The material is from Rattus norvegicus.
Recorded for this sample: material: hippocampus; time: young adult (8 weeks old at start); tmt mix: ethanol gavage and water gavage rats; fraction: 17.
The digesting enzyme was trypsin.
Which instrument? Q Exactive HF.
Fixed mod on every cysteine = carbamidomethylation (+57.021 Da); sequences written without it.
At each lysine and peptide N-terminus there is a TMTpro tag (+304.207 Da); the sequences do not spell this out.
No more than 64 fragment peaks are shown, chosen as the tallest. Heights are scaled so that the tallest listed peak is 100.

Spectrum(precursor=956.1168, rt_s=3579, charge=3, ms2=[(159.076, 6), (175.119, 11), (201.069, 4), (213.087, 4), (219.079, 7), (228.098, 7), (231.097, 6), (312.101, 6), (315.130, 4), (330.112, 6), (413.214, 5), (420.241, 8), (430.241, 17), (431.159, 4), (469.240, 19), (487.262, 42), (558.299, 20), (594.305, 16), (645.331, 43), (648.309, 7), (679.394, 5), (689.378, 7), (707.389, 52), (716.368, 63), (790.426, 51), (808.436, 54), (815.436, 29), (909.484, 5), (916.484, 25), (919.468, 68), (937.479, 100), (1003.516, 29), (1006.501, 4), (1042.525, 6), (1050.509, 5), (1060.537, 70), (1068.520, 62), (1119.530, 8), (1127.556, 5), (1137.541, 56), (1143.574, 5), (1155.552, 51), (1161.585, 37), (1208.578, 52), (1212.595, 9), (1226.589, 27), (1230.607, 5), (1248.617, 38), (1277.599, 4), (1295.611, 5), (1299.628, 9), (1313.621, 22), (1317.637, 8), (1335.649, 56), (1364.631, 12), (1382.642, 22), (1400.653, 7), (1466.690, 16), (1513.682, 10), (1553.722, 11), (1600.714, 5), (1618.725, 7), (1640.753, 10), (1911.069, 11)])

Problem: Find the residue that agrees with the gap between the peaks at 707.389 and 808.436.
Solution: Observed difference: 101.047. Matching residue: threonine (T). Residue mass: 101.048.

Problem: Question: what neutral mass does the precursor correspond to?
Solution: Evaluating 3 × (m/z − 1.00728) gives 2865.329 Da.

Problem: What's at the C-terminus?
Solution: Residue: arginine (R).

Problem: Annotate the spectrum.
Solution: int(SA) at 159.076, y1 at 175.119, int(MS-H2O) at 201.069, int(TE-H2O) at 213.087, int(MS) at 219.079, int(TE) at 231.097, y4-NH3 at 413.214, b1 at 420.241, y4 at 430.241, y5 at 487.262, y6 at 558.299, b3 at 594.305, y7 at 645.331, a4 at 679.394, b4-H2O at 689.378, b4 at 707.389, y8 at 716.368, b5-H2O at 790.426, b5 at 808.436, y9 at 815.436, a6 at 909.484, y10 at 916.484, b6-H2O at 919.468, b6 at 937.479, y11 at 1003.516, y12-H2O at 1042.525, b7-H2O at 1050.509, y12 at 1060.537, b7 at 1068.520, a8 at 1127.556, b8-H2O at 1137.541, y13-H2O at 1143.574, b8 at 1155.552, y13 at 1161.585, b9-H2O at 1208.578, b9 at 1226.589, y14-H2O at 1230.607, y14 at 1248.617, b10-H2O at 1295.611, b10 at 1313.621, y15-H2O at 1317.637, y15 at 1335.649, b11-H2O at 1382.642, b11 at 1400.653, y16 at 1466.690, b12-H2O at 1513.682, y17 at 1553.722, b13-H2O at 1600.714, b13 at 1618.725, y18 at 1640.753

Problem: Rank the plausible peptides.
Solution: DSSLTEMSASSMSSTGSTVASAGPSAR
Certainty: 0.99
Lower-ranked matches: none found

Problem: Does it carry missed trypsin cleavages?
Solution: No site was missed.

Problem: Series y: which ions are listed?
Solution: y1, y4, y5, y6, y7, y8, y9, y10, y11, y12, y13, y14, y15, y16, y17 and y18.

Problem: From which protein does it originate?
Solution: Serine/threonine-protein kinase MARK1 (Mark1, O08678), residues 522 to 548.

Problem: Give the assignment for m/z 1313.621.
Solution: What appears at m/z 1313.621 is b10, namely the first 10 residues (DSSLTEMSAS), charge 1+.